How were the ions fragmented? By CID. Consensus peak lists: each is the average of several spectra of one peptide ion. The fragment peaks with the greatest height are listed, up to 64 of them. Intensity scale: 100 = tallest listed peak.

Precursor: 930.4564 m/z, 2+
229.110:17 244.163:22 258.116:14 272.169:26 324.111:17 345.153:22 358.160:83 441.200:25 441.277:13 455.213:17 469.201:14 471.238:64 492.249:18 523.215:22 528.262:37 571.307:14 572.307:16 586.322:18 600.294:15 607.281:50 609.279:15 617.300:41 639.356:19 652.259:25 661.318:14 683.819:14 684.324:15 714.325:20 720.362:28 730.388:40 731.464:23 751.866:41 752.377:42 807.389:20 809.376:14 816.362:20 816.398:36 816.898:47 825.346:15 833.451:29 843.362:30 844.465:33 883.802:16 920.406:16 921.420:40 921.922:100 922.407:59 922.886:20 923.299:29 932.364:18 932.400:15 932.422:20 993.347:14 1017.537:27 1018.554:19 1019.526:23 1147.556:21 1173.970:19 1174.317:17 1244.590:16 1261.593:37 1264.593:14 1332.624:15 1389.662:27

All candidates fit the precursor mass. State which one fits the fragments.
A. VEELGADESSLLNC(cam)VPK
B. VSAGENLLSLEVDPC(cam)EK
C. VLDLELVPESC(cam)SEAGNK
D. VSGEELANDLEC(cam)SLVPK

A: VEELGADESSLLNC(cam)VPK.

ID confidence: almost certain, 99%
Marked peaks:
mz,ion
921.92,p-NH3++
358.16,b_3
471.24,b_4
816.90,y_15++ M+1
752.38,y_14++ M+1
617.30,y_5
751.87,y_14++
730.39,y_6
921.42,p-H2O++
528.26,b_5
1261.59,y_11
816.40,y_15++
843.36,b_8
1017.54,y_9
1389.66,y_13
244.16,y_2
714.33,b_7
807.39,y_15-H2O++
1018.55,y_9 M+1
229.11,b_2
1244.59,y_11-NH3
825.35,b_8-H2O
1332.62,y_12
600.29,y_5-NH3